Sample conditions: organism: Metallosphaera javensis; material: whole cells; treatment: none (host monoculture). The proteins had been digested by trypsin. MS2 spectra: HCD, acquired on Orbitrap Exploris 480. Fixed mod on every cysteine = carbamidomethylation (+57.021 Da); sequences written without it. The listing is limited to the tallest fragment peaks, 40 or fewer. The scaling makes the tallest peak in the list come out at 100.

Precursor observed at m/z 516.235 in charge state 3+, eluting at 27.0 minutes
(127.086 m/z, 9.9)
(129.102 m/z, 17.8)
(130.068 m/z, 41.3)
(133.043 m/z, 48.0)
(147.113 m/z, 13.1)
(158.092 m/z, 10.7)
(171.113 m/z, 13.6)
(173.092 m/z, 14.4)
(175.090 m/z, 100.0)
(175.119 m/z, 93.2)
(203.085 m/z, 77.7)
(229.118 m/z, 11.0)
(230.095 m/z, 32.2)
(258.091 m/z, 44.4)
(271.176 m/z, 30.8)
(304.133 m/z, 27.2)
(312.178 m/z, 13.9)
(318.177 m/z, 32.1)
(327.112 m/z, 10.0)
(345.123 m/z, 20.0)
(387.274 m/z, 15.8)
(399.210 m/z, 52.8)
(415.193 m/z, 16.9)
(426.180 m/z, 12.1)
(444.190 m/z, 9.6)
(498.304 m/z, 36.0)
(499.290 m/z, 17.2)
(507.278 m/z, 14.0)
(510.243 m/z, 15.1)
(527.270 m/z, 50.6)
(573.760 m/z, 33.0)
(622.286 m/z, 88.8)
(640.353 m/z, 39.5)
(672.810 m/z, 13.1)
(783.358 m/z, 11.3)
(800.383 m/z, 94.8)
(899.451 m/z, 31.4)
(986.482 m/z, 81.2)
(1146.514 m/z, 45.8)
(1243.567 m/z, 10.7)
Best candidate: MATPCSVCLQSHR 0.99
Mods: only the fixed ones; Theoretical neutral mass: 1545.6850 Da; Intensity explained: 80%; Backbone bonds with an ion: 11 of 12; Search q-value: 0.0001; Observed mass: 1545.683 Da
What each peak is: 133.043 (immonium C(cam)), 158.092 (y1-NH3), 173.092 (AT internal), 175.090 (a2), 175.119 (y1), 203.085 (b2), 230.095 (PC-CO internal), 258.091 (PC internal), 304.133 (b3), 312.178 (y2), 327.112 (PCS-H2O internal), 345.123 (PCS internal), 399.210 (y3), 415.193 (y10+++), 444.190 (PCSV internal), 510.243 (y4-NH3), 527.270 (y4), 573.760 (y9++), 622.286 (y10++), 640.353 (y5), 672.810 (y11++), 783.358 (y6-NH3), 800.383 (y6), 899.451 (y7), 986.482 (y8), 1146.514 (y9), 1243.567 (y10)